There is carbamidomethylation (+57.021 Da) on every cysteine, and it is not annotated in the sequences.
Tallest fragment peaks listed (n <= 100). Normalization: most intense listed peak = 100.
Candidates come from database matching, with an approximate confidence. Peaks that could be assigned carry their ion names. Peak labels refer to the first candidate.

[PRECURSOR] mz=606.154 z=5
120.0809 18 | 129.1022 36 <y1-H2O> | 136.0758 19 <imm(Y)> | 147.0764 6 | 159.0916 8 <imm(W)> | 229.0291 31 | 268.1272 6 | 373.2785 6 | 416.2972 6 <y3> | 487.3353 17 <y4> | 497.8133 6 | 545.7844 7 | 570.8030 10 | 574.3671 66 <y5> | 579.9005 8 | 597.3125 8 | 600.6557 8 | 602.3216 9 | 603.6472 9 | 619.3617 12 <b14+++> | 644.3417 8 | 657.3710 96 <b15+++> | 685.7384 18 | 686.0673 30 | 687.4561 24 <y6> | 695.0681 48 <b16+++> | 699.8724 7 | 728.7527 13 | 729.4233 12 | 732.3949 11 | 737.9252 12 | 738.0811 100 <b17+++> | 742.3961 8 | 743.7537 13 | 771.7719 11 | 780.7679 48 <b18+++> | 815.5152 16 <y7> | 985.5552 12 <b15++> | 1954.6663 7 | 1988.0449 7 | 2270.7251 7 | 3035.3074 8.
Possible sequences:
1) KIRERIIYIREQWANLEQLSAIRK (prob. 90%)
Modified residues: none | Calculated mass: 3025.7301 Da | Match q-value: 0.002 | Observed mass: 3025.734 Da | Order not shown by the fragments: K1-A14, I22-K24

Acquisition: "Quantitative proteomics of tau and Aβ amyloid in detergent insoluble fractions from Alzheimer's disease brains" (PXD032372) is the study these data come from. Origin (species): Homo sapiens. Recorded for this sample: material: frontal cortex; clinical group: Alzheimer's disease. Proteins were subjected to digestion with Lys-N. Setup: Orbitrap Eclipse, HCD.